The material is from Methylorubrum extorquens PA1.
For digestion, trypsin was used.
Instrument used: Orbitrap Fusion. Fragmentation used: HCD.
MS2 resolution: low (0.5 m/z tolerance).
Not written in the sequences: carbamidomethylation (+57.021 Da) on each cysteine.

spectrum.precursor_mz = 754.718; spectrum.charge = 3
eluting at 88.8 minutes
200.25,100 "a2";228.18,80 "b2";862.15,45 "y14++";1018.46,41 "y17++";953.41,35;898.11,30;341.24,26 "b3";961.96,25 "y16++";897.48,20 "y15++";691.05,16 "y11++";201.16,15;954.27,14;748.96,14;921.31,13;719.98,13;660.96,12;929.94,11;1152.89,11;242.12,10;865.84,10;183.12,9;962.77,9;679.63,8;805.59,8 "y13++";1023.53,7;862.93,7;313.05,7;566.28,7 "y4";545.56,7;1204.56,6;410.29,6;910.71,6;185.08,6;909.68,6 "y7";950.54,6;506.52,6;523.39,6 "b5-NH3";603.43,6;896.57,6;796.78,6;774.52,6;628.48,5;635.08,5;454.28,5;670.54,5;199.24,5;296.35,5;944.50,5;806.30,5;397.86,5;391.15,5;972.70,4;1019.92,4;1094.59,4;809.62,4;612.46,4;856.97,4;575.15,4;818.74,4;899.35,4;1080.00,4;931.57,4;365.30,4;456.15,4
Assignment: NIIQALNDLDWGNKTM[+15.9949]MIR (55%); else NIIQALNDLDWGNKTMM[+15.9949]IR (45%)
Organism: Methylorubrum extorquens